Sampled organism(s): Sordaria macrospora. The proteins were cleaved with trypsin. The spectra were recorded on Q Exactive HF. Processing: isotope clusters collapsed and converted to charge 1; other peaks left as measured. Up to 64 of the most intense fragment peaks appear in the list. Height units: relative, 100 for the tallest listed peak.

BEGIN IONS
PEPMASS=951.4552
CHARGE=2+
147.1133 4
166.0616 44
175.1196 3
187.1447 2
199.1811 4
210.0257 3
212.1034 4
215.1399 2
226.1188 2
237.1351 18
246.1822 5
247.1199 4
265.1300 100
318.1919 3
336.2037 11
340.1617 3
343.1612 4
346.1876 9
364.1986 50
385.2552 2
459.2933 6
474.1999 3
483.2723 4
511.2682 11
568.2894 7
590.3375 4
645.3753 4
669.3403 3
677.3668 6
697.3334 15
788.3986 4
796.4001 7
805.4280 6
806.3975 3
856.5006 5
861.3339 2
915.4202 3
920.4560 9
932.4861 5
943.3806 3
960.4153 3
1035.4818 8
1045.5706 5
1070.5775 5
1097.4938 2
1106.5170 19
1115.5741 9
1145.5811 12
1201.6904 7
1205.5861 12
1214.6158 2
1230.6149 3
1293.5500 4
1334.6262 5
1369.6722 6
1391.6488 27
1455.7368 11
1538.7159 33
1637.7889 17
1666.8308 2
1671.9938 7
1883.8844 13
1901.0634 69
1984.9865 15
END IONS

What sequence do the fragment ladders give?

The precursor m/z of 951.4552 at charge 2+ translates to a neutral mass of 1900.896 Da.

y series, C-terminal end first, starting from the mass of water plus a proton (19.018):
y1 147.1133: +128.0955 = K
y2 246.1822: +99.0689 = V
y4 459.2933: +213.1111 = a mass that would fit G + R, or N + V
y5 590.3375: +131.0442 = M
y6 677.3668: +87.0293 = S
y7 805.4280: +128.0612 = Q
y8 920.4560: +115.0280 = D
y9 1035.4818: +115.0258 = D
y10 1106.5170: +71.0352 = A
y11 1205.5861: +99.0691 = V
y12 1334.6262: +129.0401 = E
y13 1391.6488: +57.0226 = G
y14 1538.7159: +147.0671 = F
y15 1637.7889: +99.0730 = V
End of the y ladder to MH+: 264.11 = a mass that would fit T + Y

b ions in order from the N-terminus, measured from a proton (1.007):
b1 166.0616: +165.0543 = H with the terminal +27.99
b2 265.1300: +99.0684 = V
b3 364.1986: +99.0686 = V
b4 511.2682: +147.0696 = F
b5 568.2894: +57.0212 = G
b6 697.3334: +129.0440 = E
b7 796.4001: +99.0667 = V
b 1097.4938: +301.0937 = a mass that would fit D + W

These singly charged ions give only part of the sequence: (fo)-HVVFGEVADDQSM[gap 213.1111]VK.

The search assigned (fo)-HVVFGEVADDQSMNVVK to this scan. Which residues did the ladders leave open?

213.1111 = NV (calculated 213.111)
The whole peptide comes to 1900.899 Da, against 1900.896 measured.

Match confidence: fairly high, 90%
Assigned peaks:
147.1133	y1
166.0616	b1
237.1351	a2
246.1822	y2
247.1199	b2-18
265.1300	b2
336.2037	a3
346.1876	b3-18
364.1986	b3
459.2933	y4
483.2723	a4
511.2682	b4
568.2894	b5
590.3375	y5
669.3403	a6
677.3668	y6
697.3334	b6
788.3986	y7-17
796.4001	b7
805.4280	y7
920.4560	y8
1035.4818	y9
1097.4938	b10
1106.5170	y10
1205.5861	y11
1334.6262	y12
1391.6488	y13
1538.7159	y14
1637.7889	y15